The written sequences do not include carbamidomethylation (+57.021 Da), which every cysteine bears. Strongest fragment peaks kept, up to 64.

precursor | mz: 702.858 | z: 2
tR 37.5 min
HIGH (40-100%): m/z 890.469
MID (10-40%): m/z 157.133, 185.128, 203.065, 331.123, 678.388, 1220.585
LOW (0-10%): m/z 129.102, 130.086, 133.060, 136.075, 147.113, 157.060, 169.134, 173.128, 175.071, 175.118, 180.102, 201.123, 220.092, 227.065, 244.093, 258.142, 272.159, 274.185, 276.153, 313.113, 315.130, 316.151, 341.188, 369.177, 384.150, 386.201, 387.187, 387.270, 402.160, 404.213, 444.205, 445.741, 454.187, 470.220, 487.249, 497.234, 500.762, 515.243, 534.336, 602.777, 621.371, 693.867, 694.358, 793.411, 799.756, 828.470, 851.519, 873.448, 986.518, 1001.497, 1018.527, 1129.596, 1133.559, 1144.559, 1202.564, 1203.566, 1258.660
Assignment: ALSDQPDGSFIVR (confident, 99%)
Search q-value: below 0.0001
Organism: Caenorhabditis elegans
Neutral mass: 1403.701 Da
Peak assignments: 175.118 [y1], 274.185 [y2], 387.270 [y3], 534.336 [y4], 621.371 [y5], 678.388 [y6], 793.411 [y7], 890.469 [y8], 445.741 [y8²⁺], 1018.527 [y9], 1133.559 [y10], 1220.585 [y11], 185.128 [b2], 272.159 [b3], 387.187 [b4], 515.243 [b5], 873.448 [y8-NH3], 1001.497 [y9-NH3], 500.762 [y9-H2O²⁺], 1202.564 [y11-H2O], 1203.566 [y11-NH3], 369.177 [b4-H2O], 497.234 [b5-H2O], 157.133 [a2], 487.249 [a5], 173.128 [int. LS-CO], 175.071 [int. SD-CO], 201.123 [int. LS], 203.065 [int. SD], 244.093 [int. DQ], 313.113 [int. SDQ-H2O], 316.151 [int. LSD], 331.123 [int. SDQ], 444.205 [int. LSDQ]

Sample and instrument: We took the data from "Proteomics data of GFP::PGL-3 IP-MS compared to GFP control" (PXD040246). Species of origin: Caenorhabditis elegans. Embryo extracts incubated with GFP-Trap beads, washed, boiled in SDS buffer, SDS-PAGE and in-gel digestion; nanoLC (C18, 73-min gradient) on Orbitrap Exploris 480 with FAIMS Pro (CV -45/-65), DDA, label-free quantification. Sample details: material: embryos; treatment: heat stress (26 °C); extract: GFP-Trap immunoprecipitation. The enzyme used for digestion was trypsin. The peptide ions were fragmented by HCD; the mass spectrometer was Orbitrap Exploris 480.